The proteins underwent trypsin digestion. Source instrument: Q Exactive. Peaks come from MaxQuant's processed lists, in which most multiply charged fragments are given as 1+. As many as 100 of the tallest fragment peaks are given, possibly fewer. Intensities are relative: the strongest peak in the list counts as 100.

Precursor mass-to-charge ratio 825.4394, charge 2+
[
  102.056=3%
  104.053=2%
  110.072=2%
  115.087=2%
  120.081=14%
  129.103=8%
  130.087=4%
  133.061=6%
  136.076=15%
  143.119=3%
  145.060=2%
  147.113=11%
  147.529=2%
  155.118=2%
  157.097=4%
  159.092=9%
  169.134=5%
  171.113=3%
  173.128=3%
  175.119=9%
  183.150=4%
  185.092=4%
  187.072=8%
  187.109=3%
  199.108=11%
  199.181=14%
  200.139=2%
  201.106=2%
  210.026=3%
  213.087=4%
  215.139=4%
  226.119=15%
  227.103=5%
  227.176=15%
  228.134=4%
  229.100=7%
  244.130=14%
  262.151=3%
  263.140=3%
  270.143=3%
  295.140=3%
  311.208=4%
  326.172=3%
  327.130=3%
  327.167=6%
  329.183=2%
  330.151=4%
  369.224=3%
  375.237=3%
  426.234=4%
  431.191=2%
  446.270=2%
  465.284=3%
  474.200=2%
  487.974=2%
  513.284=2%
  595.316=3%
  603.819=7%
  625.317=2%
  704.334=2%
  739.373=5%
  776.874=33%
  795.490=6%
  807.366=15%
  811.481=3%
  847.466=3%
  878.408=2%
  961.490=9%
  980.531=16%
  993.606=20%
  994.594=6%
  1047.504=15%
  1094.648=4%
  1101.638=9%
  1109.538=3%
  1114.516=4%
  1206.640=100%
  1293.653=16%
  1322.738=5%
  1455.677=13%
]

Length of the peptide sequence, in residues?
Its length is 15 residues.

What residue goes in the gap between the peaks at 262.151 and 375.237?
It works out to 113.086, which fits leucine or isoleucine (L/I) (residue mass 113.084).

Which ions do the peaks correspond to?
175.119  y1
262.151  y2
375.237  y3
980.531  y8
1206.640  y10
603.819  y10++
157.097  b2
244.130  b3
595.316  y10-NH3++
226.119  b3-H2O
426.234  b5-H2O
739.373  b8-H2O
129.103  a2
102.056  imm(E)
136.076  imm(Y)

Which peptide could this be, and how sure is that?
#1 VGSLSPESYELLLSR | almost certain, 99%